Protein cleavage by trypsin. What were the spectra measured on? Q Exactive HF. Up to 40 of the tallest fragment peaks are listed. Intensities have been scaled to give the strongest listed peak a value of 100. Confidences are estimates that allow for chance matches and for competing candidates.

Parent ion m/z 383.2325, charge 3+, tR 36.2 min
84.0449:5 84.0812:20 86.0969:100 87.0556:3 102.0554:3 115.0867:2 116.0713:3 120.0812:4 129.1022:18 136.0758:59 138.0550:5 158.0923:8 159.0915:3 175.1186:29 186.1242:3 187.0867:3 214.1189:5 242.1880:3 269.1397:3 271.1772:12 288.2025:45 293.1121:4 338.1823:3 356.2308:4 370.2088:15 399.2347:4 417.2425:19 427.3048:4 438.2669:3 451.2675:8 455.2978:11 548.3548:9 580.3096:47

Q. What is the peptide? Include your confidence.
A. LKNVLYEIR [98%]

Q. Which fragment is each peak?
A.
Imm-L/I 86.0969
Imm-Y 136.0758
y4 580.3096
y2 288.2025
y1 175.1186
Imm-K-NH3 84.0812
y3 417.2425
y2-NH3 271.1772
b4 455.2978
y1-NH3 158.0923
internal NV 214.1189
Imm-E-H2O 84.0449
internal YE 293.1121
b3 356.2308
a4 427.3048
y3-H2O 399.2347
internal NV-CO 186.1242
b4-NH3 438.2669
Imm-E 102.0554
Imm-N 87.0556
b2 242.1880

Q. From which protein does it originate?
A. alanine transaminase (F6W70_06010, A0AAD3ZZD8, Microbacterium maritypicum), residues 13 to 21; it is shared, with other genes numbering 1.

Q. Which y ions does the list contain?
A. y1, y2, y3 and y4.

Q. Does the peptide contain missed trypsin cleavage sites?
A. 1 missed, following K2.

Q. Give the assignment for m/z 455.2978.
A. m/z 455.2978 is due to b4, that is, the first 4 residues (LKNV), charge 1+.